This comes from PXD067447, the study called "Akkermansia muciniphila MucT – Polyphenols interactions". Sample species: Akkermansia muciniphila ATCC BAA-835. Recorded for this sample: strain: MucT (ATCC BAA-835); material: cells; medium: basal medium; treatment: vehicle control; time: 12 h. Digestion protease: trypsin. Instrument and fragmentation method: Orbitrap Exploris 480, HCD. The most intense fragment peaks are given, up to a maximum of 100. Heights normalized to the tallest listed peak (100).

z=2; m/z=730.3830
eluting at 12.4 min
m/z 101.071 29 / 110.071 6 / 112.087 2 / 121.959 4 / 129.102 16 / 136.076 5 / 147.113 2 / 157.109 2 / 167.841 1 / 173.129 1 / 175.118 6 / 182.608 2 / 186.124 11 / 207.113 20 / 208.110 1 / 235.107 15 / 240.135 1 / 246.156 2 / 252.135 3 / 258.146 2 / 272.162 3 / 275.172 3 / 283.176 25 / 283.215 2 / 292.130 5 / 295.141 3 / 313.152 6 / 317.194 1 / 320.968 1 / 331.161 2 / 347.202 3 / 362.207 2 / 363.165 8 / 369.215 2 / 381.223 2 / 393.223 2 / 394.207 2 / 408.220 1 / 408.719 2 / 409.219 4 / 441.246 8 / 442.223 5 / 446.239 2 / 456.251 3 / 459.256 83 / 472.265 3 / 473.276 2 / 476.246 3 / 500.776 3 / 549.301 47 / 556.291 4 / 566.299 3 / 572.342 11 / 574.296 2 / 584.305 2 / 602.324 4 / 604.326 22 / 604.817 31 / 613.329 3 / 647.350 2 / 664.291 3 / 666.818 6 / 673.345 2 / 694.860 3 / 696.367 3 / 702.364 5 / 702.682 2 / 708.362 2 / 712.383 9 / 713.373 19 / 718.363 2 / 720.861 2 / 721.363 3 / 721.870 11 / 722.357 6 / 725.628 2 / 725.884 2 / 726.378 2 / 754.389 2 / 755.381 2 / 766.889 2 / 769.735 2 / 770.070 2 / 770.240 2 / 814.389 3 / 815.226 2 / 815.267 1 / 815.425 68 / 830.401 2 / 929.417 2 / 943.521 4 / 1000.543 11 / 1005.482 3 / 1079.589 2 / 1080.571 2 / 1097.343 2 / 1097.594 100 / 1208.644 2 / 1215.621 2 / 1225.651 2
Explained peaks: [(175.118, "y1 +R"), (246.156, "y2 +A"), (347.202, "y3 +T"), (476.246, "y4 +E"), (815.425, "y7 +PIE"), (408.220, "y7++"), (943.521, "y8 +K"), (472.265, "y8++"), (1000.543, "y9 +G"), (500.776, "y9++"), (1097.594, "y10 +P"), (549.301, "y10++"), (1225.651, "y11 +Q"), (613.329, "y11++"), (694.860, "y12++ +Y"), (235.107, "b2 +AY"), (363.165, "b3 +Q"), (157.109, "y1-H2O"), (1079.589, "y10-H2O"), (1080.571, "y10-NH3"), (604.326, "y11-H2O++"), (604.817, "y11-NH3++"), (207.113, "a2"), (721.870, "prec-NH3++"), (186.124, "GK internal"), (283.176, "PGK internal"), (292.130, "YQ internal"), (101.071, "imm Q"), (112.087, "imm R-NH3"), (136.076, "imm Y"), (408.719, "y7++ M+1")]
Match: AYQPGKPIEETAR
Estimated confidence: very high, 99%
Modifications: none
Theoretical neutral mass: 1458.7467 Da
Share of listed intensity explained: 60%
Protein's organism: Akkermansia muciniphila
Precursor neutral mass: 1458.751 Da
Peptide ends: one end was not made by the enzyme
Order not fixed by the main ion series: P7-E9